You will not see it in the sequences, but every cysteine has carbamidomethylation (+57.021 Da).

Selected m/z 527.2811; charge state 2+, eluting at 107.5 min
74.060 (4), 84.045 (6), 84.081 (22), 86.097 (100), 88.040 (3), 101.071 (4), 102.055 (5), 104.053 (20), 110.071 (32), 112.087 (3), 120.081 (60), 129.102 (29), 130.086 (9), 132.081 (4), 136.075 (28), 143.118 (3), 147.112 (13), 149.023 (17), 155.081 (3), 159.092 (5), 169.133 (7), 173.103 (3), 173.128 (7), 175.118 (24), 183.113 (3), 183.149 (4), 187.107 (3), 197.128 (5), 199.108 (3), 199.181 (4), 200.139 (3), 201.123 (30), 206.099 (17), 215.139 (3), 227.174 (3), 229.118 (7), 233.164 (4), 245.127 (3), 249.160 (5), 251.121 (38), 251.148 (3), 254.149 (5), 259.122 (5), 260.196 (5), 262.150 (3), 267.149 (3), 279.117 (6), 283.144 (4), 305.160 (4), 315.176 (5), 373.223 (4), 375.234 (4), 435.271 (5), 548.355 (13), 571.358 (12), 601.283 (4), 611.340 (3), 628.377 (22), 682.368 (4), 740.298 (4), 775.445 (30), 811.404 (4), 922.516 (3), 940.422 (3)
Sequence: MFFGPVISR [99%]
Formula: C50H76N12O11S
Monoisotopic mass: 1052.5477 Da
Mass error: -0.1 ppm
Backbone bonds with an ion: 7 of 8
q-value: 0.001
From protein: EF-hand domain-containing protein (A0A5K4FCA5)
Position in protein: 373-381
Observed mass: 1052.548 Da
Residues whose order the peaks leave open: P5-V6
Explained peaks: 175.118 -> y1; 262.150 -> y2; 375.234 -> y3; 571.358 -> y5; 628.377 -> y6; 775.445 -> y7; 922.516 -> y8; 279.117 -> b2; 245.127 -> y2-NH3; 251.121 -> a2; 155.081 -> internal GP; 169.133 -> internal PV-CO; 173.128 -> internal IS-CO; 183.113 -> internal IS-H2O; 197.128 -> internal PV; 201.123 -> internal IS; 254.149 -> internal GPV; 86.097 -> imm(L/I); 104.053 -> imm(M); 112.087 -> imm(R-NH3); 120.081 -> imm(F)

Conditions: Organism: Schistosoma mansoni. Sample conditions: material: male head; time: adult, 45 days after mouse infection; sex: male. The digest was prepared with trypsin.